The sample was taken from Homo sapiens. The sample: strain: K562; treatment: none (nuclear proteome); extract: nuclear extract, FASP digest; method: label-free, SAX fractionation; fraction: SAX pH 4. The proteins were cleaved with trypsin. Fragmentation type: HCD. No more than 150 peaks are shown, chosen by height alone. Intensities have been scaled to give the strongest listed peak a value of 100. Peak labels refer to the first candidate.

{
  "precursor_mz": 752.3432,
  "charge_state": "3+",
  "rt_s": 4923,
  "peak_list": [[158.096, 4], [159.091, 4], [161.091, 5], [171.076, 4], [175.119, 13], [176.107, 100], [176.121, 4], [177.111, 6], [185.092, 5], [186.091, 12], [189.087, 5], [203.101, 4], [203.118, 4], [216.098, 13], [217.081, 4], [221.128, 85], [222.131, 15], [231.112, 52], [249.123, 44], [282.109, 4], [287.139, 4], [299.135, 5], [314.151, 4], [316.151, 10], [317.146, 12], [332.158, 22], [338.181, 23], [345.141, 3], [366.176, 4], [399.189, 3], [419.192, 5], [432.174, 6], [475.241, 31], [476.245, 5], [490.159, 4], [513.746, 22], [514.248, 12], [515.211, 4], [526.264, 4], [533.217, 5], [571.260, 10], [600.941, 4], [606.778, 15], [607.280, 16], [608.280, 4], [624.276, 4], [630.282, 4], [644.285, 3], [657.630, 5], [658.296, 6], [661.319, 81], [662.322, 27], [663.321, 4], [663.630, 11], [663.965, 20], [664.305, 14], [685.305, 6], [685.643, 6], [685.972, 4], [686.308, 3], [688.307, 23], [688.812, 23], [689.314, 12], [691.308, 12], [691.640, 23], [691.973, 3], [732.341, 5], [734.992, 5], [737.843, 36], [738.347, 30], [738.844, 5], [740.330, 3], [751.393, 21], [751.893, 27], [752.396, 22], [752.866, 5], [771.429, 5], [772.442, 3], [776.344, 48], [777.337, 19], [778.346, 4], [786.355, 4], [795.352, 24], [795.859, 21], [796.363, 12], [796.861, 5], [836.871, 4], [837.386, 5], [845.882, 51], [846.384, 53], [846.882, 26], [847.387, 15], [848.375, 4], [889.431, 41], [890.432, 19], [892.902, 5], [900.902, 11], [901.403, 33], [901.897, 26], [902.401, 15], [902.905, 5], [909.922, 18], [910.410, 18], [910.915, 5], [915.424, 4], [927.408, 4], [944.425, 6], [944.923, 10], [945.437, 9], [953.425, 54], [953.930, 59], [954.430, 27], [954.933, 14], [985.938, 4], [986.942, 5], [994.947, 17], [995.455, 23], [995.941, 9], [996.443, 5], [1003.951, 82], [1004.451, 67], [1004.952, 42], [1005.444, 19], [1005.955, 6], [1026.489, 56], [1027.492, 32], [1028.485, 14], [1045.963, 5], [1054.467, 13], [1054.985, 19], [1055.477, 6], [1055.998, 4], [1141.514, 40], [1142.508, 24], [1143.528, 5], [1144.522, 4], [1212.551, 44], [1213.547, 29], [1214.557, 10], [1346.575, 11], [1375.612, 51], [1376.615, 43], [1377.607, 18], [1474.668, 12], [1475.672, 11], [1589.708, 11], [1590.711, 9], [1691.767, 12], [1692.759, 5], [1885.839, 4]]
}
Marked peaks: 221.128 [a2+], 1003.951 [y16++], 661.319 [y4+], 1004.451 [y16++ isotope], 953.930 [y15++ isotope], 1026.489 [y7+], 953.425 [y15++], 846.384 [y13++ isotope], 231.112 [b2-H2O+], 845.882 [y13++], 1375.612 [y10+], 776.344 [y5+], 249.123 [b2+], 1212.551 [y9+], 1376.615 [y10+ isotope], 1004.952 [y16++ 2nd isotope], 889.431 [y6+], 1141.514 [y8+], 737.843 [y11++], 901.403 [y14-NH3++], 1027.492 [y7+ isotope], 475.241 [y3+], 738.347 [y11++ isotope], 1213.547 [y9+ isotope], 954.430 [y15++ 2nd isotope], 662.322 [y4+ isotope], 846.882 [y13++ 2nd isotope], 901.897 [y14-NH3++ isotope], 1142.508 [y8+ isotope], 795.352 [y12++], 688.812 [y10++ isotope], 688.307 [y10++], 995.455 [y16-H2O++ isotope], 338.181 [y2+], 332.158 [b3-H2O+], 513.746 [y7++], 795.859 [y12++ isotope], 890.432 [y6+ isotope], 1377.607 [y10+ 2nd isotope], 994.947 [y16-H2O++], 607.280 [y9++ isotope], 847.387 [y13++ 3rd isotope], 902.401 [y14-NH3++ 2nd isotope], 222.131 [a2+ isotope], 606.778 [y9++], 954.933 [y15++ 3rd isotope], 216.098 [internal SQ], 175.119 [y1+], 1054.467 [y17++], 1474.668 [y11+], 514.248 [y7++ isotope], 317.146 [internal TSQ], 796.363 [y12++ 2nd isotope], 689.314 [y10++ 2nd isotope], 900.902 [y14-H2O++], 1475.672 [y11+ isotope], 1589.708 [y12+], 571.260 [y8++], 944.923 [y15-H2O++ isotope], 316.151 [internal TDV], 1214.557 [y9+ 2nd isotope], 1590.711 [y12+ isotope], 944.425 [y15-H2O++], 432.174 [internal SQTD], 419.192 [b4-H2O+], 189.087 [internal TS], 161.091 [internal TS-CO], 796.861 [y12++ 3rd isotope], 902.905 [y14-NH3++ 3rd isotope], 299.135 [internal TSQ-H2O], 476.245 [y3+ isotope], 185.092 [internal TT-H2O], 738.844 [y11++ 2nd isotope], 1045.963 [y17-NH3++], 176.121 [y1+ isotope], 203.101 [internal TT], 171.076 [internal TS-H2O], 836.871 [y13-H2O++], 159.091 [Imm-W], 217.081 [internal TD], 663.321 [y4+ 2nd isotope], 786.355 [y12-H2O++], 366.176 [internal DHL], 345.141 [internal QTD]
Peptide: FTTSQTDVYADHLDWHYR
Match probability: 99%
Modified residues: none; Formula: C102H139N27O32; Monoisotopic mass: 2254.0079 Da; Error: -0.1 ppm; Intensity explained: 76%; Bond coverage: 16 of 17; Protein: Pre-mRNA cleavage complex 2 protein Pcf11 (PCF11, O94913); Position in protein: 1350-1367; Precursor neutral mass: 2254.008 Da; Stretches of unproven order: S4-Q5